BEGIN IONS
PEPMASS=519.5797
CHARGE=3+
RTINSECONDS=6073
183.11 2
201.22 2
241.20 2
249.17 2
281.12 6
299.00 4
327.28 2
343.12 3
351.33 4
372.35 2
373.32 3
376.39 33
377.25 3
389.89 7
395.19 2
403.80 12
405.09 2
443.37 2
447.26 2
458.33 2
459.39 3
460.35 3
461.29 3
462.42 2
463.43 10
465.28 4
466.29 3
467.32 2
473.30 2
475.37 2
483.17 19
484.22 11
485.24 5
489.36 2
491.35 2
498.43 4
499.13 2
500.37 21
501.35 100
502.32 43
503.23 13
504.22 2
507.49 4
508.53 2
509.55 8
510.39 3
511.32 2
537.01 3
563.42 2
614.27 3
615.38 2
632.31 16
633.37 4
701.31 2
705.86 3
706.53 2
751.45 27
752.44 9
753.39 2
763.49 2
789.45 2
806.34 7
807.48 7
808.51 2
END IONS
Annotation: 376.39 y7++; 403.80 b7++; 463.43 y8++; 614.27 b6-H2O; 632.31 b6; 633.37 b6 iso1; 705.86 b13++; 751.45 y7; 752.44 y7 iso1; 806.34 b7
Putative peptide: VGVNDFC(pam)PM(ox)GFGVK - 0.25; or VGVNDFC(pam)P(ox)MGFGVK - 0.10
Measured neutral mass: 1555.717 Da

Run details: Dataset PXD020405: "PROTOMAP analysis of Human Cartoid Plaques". The specimen is from Homo sapiens. Recorded for this sample: material: carotid atherosclerotic plaque tissue; clinical group: carotid atherosclerosis; method: SDS-PAGE in-gel tryptic digest, label-free LC-MS/MS; fraction: gel band 4. The enzyme used for digestion was trypsin. Frag. method: CID. Expect fragment mass errors of up to 0.5 m/z.